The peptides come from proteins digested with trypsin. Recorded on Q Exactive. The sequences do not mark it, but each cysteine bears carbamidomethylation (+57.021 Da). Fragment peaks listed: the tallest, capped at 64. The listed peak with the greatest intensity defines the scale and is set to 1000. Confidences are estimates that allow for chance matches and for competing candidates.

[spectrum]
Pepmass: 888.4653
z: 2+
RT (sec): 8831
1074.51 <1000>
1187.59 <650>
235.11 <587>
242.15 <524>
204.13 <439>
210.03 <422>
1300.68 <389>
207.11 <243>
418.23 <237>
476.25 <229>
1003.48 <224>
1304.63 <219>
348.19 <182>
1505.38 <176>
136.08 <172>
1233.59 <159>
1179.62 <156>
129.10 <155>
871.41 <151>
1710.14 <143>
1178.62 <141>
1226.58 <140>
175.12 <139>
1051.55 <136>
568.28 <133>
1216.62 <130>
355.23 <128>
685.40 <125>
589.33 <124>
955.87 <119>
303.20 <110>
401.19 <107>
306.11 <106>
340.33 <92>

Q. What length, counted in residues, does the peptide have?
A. Peptide length = 17 residues.

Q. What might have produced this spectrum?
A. SFLQLLADNEGAVDVGK
Chance of being right: 0.99
Competing matches: none in contention

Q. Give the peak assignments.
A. 129.10 = y1-H2O | 204.13 = y2 | 207.11 = a2 | 235.11 = b2 | 242.15 = internal LQ | 303.20 = y3 | 348.19 = b3 | 355.23 = internal LQL | 418.23 = y4 | 476.25 = b4 | 589.33 = b5 | 685.40 = b6-NH3 | 1003.48 = y10 | 1074.51 = y11 | 1187.59 = y12 | 1300.68 = y13